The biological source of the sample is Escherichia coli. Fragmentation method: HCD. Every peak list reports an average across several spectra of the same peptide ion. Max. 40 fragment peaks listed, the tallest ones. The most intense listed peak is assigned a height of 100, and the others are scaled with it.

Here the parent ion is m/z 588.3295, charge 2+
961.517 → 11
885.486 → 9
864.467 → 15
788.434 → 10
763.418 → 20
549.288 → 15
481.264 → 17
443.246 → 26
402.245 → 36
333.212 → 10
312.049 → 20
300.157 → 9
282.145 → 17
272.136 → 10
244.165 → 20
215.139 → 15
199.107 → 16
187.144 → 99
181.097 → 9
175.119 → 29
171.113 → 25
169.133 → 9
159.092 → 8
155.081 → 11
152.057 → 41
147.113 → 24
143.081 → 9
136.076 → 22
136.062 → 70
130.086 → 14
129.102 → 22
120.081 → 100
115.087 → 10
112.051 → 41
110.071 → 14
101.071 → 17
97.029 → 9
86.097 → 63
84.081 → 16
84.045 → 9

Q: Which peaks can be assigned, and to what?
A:
147.113,y1
333.212,y3
549.288,y5
763.418,y7
864.467,y8
961.517,y9
481.264,y9++
215.139,b2
129.102,y1-H2O
130.086,y1-NH3
187.144,a2
282.145,internal PTT-H2O
300.157,internal PTT
84.045,imm(E-H2O)
84.081,imm(K-NH3)
86.097,imm(L/I)

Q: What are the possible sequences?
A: {"TLPTTISESVK": "99%"}

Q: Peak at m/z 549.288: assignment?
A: At m/z 549.288: y5, corresponding to the last 5 residues (SESVK), charge 1+.

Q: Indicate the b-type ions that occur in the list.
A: b2.

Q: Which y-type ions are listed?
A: y1, y3, y5, y7, y8 and y9.